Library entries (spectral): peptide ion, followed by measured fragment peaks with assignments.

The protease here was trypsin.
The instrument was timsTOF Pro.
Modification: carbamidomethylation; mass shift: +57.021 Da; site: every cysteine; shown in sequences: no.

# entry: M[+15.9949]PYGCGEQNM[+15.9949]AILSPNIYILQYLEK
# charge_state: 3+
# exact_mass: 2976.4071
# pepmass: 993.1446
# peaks
1271.444 | 100% = b11; 1200.407 | 91% = b10; 1393.771 | 69% = y11; 1384.529 | 59% = b12; 1480.802 | 32% = y12;
1584.645 | 24% = b14; 1497.614 | 20% = b13; 1053.374 | 18% = b9; 1069.590 | 15% = y8; 1356.535 | 14% = a12;
2958.394 | 11%; 1593.883 | 11% = y13; 793.442 | 11% = y6; 1908.821 | 10% = b17; 627.713 | 9%;
1254.422 | 9% = b11-NH3; 680.358 | 8% = y5; 906.524 | 7% = y7; 1183.389 | 7% = b10-NH3; 939.330 | 7% = b8;
2977.403 | 6% = p; 552.300 | 5% = y4; 1566.633 | 5% = b14-H2O; 811.270 | 5% = b7; 591.698 | 4%;
683.759 | 4%; 1368.505 | 4%; 1200.418 | 4%; 2791.565 | 3%; 1376.749 | 3% = y11-NH3;
1226.422 | 3%; 688.366 | 3%; 1706.962 | 3% = y14; 622.231 | 3%; 646.774 | 3%;
1207.446 | 3% = b11-CH4SO; 2071.889 | 2% = b18; 1182.672 | 2% = y9; 1568.635 | 2%; 2912.427 | 2%;
2678.431 | 2%; 682.230 | 2% = b6; 1162.418 | 2%; 627.218 | 2%; 1463.774 | 2% = y12-NH3;
2942.376 | 2%; 972.146 | 2%; 1519.638 | 2%; 625.210 | 2% = b5; 1539.631 | 2%;
325.186 | 2% = internal-PNI; 488.249 | 2% = internal-PNIY; 2184.970 | 2% = b19; 2979.629 | 2%; 1778.000 | 2% = y15;
575.279 | 2%; 2895.393 | 1%; 2559.941 | 1%; 2678.450 | 1%; 714.415 | 1% = internal-PNIYIL;
1137.408 | 1%; 601.333 | 1% = internal-PNIYI; 801.448 | 1%; 988.802 | 1%
Reliability: firm